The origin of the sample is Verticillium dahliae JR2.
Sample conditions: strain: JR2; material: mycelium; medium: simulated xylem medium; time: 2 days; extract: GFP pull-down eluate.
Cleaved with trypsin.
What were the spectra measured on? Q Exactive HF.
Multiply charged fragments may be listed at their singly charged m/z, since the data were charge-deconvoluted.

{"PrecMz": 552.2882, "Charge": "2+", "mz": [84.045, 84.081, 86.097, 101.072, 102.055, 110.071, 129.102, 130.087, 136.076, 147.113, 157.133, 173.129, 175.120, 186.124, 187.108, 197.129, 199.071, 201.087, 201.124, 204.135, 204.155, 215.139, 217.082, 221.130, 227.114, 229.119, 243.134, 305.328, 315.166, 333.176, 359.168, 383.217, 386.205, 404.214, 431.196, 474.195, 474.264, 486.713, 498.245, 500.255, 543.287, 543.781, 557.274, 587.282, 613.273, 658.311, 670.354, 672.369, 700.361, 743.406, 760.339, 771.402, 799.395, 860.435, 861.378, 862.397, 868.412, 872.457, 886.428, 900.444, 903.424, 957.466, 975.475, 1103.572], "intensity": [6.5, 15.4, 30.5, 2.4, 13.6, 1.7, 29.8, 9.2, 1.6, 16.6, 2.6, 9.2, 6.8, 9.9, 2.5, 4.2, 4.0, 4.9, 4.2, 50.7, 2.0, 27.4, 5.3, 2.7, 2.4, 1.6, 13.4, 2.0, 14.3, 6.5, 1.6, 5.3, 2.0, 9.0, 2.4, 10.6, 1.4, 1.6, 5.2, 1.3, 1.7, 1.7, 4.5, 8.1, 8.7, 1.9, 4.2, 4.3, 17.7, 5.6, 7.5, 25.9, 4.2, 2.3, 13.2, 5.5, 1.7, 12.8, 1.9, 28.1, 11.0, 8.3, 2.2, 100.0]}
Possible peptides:
  SRDDLLAEGK (very strong, 99%)
Precursor error: -0.0 ppm; Backbone bonds with an ion: 8 of 9; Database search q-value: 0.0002; Protein: 5-methyltetrahydropteroyltriglutamate--homocysteine S-methyltransferase (BJF96_g7492, A0A2J8FR33); Organism: Verticillium dahliae; Peptide ends: one end was not made by the enzyme; Stretches of unproven order: S1-R2
Peak labels: immonium E-H2O 84.045, immonium K-NH3 84.081, immonium L/I 86.097, immonium E 102.055, y1-H2O 129.102, y1-NH3 130.087, y1 147.113, y2-H2O 186.124, y2-NH3 187.108, int(AE) 201.087, int(DL-CO) 201.124, y2 204.135, b2-NH3 227.114, int(DL) 229.119, y3-H2O 315.166, y3 333.176, b3 359.168, b7++ 386.205, y4 404.214, b4 474.195, y9-NH3++ 500.255, precursor-H2O++ 543.287, precursor-NH3++ 543.781, b5 587.282, a6 672.369, b6 700.361, a7 743.406, b7 771.402, y8 860.435, b8 900.444, b9 957.466, precursor 1103.572